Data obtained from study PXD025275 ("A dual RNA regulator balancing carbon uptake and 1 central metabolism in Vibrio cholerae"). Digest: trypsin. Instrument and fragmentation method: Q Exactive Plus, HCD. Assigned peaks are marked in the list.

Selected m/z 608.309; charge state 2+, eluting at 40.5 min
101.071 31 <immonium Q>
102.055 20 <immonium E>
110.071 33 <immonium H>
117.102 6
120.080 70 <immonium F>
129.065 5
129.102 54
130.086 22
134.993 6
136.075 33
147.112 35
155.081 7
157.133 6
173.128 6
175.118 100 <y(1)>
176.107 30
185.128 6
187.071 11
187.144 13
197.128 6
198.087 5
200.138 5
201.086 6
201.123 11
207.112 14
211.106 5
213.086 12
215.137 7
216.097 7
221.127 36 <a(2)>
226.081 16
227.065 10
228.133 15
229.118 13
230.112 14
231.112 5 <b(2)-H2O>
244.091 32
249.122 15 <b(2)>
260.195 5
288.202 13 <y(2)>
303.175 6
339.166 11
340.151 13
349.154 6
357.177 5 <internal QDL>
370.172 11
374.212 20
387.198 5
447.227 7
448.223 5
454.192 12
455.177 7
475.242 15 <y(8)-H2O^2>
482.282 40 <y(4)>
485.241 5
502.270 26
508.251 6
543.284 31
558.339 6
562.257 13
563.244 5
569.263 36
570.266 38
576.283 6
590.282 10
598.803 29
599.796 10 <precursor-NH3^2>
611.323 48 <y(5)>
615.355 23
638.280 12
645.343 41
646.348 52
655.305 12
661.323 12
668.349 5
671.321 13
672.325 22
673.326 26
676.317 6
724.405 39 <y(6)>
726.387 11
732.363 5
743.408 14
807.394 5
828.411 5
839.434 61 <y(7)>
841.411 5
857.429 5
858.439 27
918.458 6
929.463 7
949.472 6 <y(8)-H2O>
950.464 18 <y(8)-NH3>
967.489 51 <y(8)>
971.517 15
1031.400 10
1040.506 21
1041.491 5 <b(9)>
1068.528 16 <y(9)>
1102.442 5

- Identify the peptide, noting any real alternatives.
  FTQDLEGHIR [near certain, 99%]